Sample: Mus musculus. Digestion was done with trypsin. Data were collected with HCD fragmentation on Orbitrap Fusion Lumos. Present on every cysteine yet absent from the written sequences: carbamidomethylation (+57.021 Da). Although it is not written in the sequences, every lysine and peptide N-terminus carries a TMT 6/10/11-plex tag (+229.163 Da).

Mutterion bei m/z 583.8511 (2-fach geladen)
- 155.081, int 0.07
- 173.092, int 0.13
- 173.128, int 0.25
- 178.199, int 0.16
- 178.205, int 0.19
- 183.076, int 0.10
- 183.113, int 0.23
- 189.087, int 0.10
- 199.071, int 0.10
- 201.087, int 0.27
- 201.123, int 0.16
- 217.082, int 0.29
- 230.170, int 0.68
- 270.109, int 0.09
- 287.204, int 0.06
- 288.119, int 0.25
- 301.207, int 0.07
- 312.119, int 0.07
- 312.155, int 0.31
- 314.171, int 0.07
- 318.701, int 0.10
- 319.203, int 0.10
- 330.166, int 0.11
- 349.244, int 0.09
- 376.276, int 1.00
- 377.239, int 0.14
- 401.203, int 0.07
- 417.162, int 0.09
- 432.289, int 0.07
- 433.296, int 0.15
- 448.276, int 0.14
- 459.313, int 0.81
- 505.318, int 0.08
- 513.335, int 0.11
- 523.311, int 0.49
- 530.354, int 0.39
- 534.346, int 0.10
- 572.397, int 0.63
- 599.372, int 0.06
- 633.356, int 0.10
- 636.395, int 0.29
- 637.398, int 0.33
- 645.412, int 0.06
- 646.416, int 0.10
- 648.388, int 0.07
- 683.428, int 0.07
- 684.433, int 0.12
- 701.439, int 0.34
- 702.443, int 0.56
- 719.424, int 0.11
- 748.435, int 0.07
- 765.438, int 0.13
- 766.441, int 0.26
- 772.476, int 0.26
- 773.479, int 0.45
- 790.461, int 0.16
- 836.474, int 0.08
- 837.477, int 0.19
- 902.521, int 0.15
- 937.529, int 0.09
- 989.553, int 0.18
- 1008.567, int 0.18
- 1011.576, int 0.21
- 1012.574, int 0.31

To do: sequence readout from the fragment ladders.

The precursor m/z of 583.8511 at charge 2+ translates to a neutral mass of 1165.688 Da.

y ions read from the C-terminal end; the starting point is water plus a proton (19.018):
y1 376.276: +357.258 = K(+229.16)
y2 433.296: +57.020 = G
y3 534.346: +101.050 = T
y4 648.388: +114.042 = N
y5 719.424: +71.036 = A
y6 790.461: +71.037 = A
The gap from the last y ion to the whole peptide (MH+) is 376.23, which corresponds to F with the terminal +229.16

b ladder, read from the N-terminal end, beginning with a proton (1.007):
b1 377.239: +376.232 = F with the terminal +229.16
b2 448.276: +71.037 = A
b4 633.356: +185.080 = a gap (could be A + N, or G + Q, in either order)
(MH+ - H2O) less the final b ion: 515.33 = unidentified residues

The assignment is FAANTGK, and calculation gives its mass as 1165.686 Da.

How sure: very high
Labelled peaks:
- 376.276: y1
- 433.296: y2
- 534.346: y3
- 648.388: y4
- 719.424: y5
- 790.461: y6
- 377.239: b1
- 448.276: b2
- 633.356: b4
- 349.244: a1
- 230.170: tag ion